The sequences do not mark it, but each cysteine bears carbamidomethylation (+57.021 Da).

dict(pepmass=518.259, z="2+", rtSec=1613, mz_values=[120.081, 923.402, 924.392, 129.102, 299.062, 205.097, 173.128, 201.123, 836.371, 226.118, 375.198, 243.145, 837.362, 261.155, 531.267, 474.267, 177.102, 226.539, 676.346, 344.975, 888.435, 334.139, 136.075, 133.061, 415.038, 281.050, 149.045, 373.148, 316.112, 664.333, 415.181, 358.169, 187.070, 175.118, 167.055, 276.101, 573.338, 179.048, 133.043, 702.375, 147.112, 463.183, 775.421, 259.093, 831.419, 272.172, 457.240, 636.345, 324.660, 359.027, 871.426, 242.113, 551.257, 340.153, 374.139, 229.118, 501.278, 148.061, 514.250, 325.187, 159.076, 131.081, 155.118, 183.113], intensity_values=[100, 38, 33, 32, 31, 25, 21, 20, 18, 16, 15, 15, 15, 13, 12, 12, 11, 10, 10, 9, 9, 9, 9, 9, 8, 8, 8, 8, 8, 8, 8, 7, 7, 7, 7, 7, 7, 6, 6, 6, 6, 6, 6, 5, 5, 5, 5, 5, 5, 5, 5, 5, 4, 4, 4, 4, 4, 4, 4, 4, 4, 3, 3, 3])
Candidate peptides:
1. FGEEVVNKN | 99%
Modifications: none
Chemical formula: C45H70N12O16
Monoisotopic mass: 1034.5033 Da
Intensity explained: 38%
Bond coverage: 8 of 8
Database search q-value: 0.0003
Protein: Pyruvate synthase (CBS1_03525, A0ABX5QQZ5)
Observed mass: 1034.503 Da
Peptide ends: one end was not made by the enzyme
Labelled peaks: immonium F 120.08; y1 133.06; a2 177.10; b2 205.10; y2-H2O 243.15; y2 261.16; internal GEE 316.11; b3 334.14; y3-NH3 358.17; y3 375.20; internal GEEV 415.18; y4-NH3 457.24; b4 463.18; y4 474.27; y5 573.34; y6 702.38; y7 831.42; y8 888.44

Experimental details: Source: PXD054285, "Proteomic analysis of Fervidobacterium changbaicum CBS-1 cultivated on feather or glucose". Species: Fervidobacterium changbaicum. Proteolysis: trypsin. Instrument of acquisition: Orbitrap Exploris 480.